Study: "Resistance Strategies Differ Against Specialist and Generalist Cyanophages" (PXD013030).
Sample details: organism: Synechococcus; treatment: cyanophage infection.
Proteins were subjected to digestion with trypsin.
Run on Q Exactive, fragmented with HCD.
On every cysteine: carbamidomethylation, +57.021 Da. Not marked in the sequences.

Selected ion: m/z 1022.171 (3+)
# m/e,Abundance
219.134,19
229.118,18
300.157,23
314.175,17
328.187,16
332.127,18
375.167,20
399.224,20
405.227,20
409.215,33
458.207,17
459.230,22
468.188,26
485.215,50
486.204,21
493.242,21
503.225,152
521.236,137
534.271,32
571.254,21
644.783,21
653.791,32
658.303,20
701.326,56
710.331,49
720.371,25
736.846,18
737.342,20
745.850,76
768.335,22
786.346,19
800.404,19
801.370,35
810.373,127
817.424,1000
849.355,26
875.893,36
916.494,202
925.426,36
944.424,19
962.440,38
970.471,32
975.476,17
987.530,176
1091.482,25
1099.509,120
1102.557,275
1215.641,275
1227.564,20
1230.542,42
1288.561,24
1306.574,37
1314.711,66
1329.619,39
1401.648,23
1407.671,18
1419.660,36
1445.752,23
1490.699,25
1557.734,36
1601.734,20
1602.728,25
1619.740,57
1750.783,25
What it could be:
- GTSFGAPCALENTLAEMVIDAVPSVEMVR [90%]
PTMs: only the fixed ones
Molecular formula: C131H214N34O44S3
Explained intensity: 74%
Backbone bonds with an ion: 17 of 28
Matched peaks:
* 405.23 = y3 +MVR
* 534.27 = y4 +E
* 720.37 = y6 +SV
* 817.42 = y7 +P
* 409.22 = y7++
* 916.49 = y8 +V
* 987.53 = y9 +A
* 1102.56 = y10 +D
* 1215.64 = y11 +I
* 1314.71 = y12 +V
* 1445.75 = y13 +M
* 521.24 = b6
* 849.36 = b9 +PCA
* 962.44 = b10 +L
* 1091.48 = b11 +E
* 1306.57 = b13 +NT
* 1419.66 = b14 +L
* 1490.70 = b15 +A
* 1619.74 = b16 +E
* 1750.78 = b17 +M
* 800.40 = y7-NH3
* 375.17 = b4-H2O
* 503.23 = b6-H2O
* 944.42 = b10-H2O
* 1288.56 = b13-H2O
* 1401.65 = b14-H2O
* 1601.73 = b16-H2O
* 493.24 = a6
* 229.12 = ID internal
* 300.16 = IDA internal
* 328.19 = VID internal
* 332.13 = AEM internal
* 399.22 = VIDA internal
* 459.23 = MVID internal
* 571.25 = PCALE internal
* 1602.73 = b16-H2O isotope